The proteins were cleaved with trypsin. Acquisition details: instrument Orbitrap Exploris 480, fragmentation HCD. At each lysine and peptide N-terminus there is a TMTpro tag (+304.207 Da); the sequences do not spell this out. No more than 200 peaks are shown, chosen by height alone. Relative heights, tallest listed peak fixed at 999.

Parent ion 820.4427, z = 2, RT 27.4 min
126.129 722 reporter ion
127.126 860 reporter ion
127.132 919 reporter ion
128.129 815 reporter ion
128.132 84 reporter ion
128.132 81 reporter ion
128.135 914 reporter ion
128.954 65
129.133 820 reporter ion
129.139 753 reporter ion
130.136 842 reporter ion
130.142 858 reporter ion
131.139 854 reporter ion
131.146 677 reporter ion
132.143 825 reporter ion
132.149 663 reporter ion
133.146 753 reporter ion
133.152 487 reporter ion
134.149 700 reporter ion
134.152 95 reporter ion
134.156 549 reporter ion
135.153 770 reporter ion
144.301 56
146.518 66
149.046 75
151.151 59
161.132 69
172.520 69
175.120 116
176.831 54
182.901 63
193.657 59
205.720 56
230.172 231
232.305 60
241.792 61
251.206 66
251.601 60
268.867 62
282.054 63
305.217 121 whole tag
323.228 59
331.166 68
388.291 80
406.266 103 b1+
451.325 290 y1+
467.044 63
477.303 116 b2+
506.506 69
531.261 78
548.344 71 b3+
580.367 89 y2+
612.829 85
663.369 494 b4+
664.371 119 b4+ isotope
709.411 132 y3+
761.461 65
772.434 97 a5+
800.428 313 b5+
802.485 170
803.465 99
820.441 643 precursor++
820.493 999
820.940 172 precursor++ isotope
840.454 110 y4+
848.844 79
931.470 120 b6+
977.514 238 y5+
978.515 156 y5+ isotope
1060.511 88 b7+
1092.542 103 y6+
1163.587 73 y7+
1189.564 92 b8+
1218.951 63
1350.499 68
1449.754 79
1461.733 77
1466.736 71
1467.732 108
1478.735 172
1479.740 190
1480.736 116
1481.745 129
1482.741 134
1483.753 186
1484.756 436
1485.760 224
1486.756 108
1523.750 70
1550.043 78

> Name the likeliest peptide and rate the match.
TAADHMEEK (0.99)

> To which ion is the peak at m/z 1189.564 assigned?
The annotation at m/z 1189.564 is b8+, which stands for the first 8 residues (TAADHMEE), charge 1+.

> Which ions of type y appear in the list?
y1, y2, y3, y4, y5, y6 and y7.

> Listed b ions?
b1, b2, b3, b4, b5, b6, b7 and b8.

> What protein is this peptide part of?
Rab GTPase-binding effector protein 1 (Rabep1, O35551), residues 693 to 701.